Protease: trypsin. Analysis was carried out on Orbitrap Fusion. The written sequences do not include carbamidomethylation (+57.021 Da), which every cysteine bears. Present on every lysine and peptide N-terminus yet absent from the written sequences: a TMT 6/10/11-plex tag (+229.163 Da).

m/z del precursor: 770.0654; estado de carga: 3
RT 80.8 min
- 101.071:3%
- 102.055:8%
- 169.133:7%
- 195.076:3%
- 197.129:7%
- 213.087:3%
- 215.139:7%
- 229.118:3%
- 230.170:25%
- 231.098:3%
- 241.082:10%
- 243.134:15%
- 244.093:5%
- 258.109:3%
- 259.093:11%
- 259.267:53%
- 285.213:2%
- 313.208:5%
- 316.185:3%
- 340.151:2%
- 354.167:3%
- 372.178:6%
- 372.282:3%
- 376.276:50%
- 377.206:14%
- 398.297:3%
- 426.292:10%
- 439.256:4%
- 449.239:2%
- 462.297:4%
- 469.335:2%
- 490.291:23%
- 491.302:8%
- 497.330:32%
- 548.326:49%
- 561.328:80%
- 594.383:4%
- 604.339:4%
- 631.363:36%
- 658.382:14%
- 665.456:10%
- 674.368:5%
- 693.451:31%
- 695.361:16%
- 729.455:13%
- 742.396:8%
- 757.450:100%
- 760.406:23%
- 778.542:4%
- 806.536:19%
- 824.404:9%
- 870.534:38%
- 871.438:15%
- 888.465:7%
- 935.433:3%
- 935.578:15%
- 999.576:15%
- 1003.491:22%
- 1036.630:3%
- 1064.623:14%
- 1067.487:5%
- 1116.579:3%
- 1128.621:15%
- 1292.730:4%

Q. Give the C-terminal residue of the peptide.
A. Residue: lysine (K).

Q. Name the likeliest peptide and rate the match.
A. M[Oxidation]IAPVLEELDQEM[Oxidation]GDK
Estimated confidence: very strong, 99%

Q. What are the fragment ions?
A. 376.28 y1 | 491.30 y2 | 548.33 y3 | 695.36 y4 | 824.40 y5 | 1067.49 y7 | 377.21 b1 | 490.29 b2 | 561.33 b3 | 658.38 b4 | 757.45 b5 | 870.53 b6 | 999.58 b7 | 1128.62 b8 | 631.36 y4-CH4SO | 760.41 y5-CH4SO | 888.47 y6-CH4SO | 935.43 y6-NH3 | 1003.49 y7-CH4SO | 1116.58 y8-CH4SO | 426.29 b2-CH4SO | 497.33 b3-CH4SO | 594.38 b4-CH4SO | 693.45 b5-CH4SO | 806.54 b6-CH4SO | 935.58 b7-CH4SO | 1064.62 b8-CH4SO | 1292.73 b10-CH4SO | 462.30 a2 | 729.46 a5 | 169.13 internal PV-CO | 197.13 internal PV | 215.14 internal LE-CO | 229.12 internal LD | 231.10 internal EE-CO | 241.08 internal EE-H2O | 243.13 internal LE | 244.09 internal DQ | 258.11 internal QE | 259.09 internal EE | 354.17 internal LEE-H2O | 372.18 internal LEE | 439.26 internal PVLE | 101.07 Imm-Q | 102.06 Imm-E | 230.17 cleaved tag

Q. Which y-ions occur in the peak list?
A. y1, y2, y3, y4, y5 and y7.

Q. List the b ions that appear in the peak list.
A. b1, b2, b3, b4, b5, b6, b7 and b8.